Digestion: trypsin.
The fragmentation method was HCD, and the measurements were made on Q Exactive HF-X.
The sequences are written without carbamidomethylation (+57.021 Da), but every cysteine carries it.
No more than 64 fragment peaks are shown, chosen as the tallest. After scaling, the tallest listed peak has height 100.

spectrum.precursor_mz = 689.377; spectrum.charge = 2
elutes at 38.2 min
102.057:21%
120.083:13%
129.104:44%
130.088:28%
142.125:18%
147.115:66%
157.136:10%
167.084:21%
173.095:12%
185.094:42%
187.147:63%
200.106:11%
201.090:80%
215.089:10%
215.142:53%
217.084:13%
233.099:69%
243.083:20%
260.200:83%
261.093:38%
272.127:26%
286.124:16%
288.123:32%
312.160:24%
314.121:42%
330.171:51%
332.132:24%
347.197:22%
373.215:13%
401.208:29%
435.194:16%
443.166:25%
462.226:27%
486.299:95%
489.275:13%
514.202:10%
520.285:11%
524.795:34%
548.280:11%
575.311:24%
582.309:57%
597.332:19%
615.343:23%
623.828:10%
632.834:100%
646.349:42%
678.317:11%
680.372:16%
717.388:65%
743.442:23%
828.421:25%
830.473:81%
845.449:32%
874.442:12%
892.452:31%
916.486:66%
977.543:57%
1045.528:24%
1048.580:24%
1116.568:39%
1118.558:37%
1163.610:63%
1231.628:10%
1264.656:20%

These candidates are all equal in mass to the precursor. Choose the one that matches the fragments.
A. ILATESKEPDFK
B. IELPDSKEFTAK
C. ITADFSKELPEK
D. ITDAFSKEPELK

Answer: D

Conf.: 99%
Ions assigned: immonium E (102.057), immonium F (120.083), y1-H2O (129.104), y1-NH3 (130.088), y1 (147.115), a2 (187.147), b2 (215.142), internal TD (217.084), y2 (260.200), internal TDA (288.123), b3-H2O (312.160), b3 (330.171), a4 (373.215), b4 (401.208), internal TDAF (435.194), y4 (486.299), y8 2+ (489.275), a5 (520.285), y9 2+ (524.795), b5 (548.280), y10 2+ (582.309), y5-H2O (597.332), y5 (615.343), y11-H2O 2+ (623.828), y11 2+ (632.834), precursor-H2O 2+ (680.372), y6 (743.442), y7 (830.473), b8-H2O (874.442), b8 (892.452), y8 (977.543), y9 (1048.580), b10 (1118.558), y10 (1163.610), b11 (1231.628), y11 (1264.656)
Another precursor seems to contribute: EMAEAQAALDAEK [z=2] - b2 (261.093), b3 (332.132), y3 (347.197), y4 (462.226), y5 (575.311), y6 (646.349), y7 (717.388), y8 (845.449), y9 (916.486), y10 (1045.528), y11 (1116.568)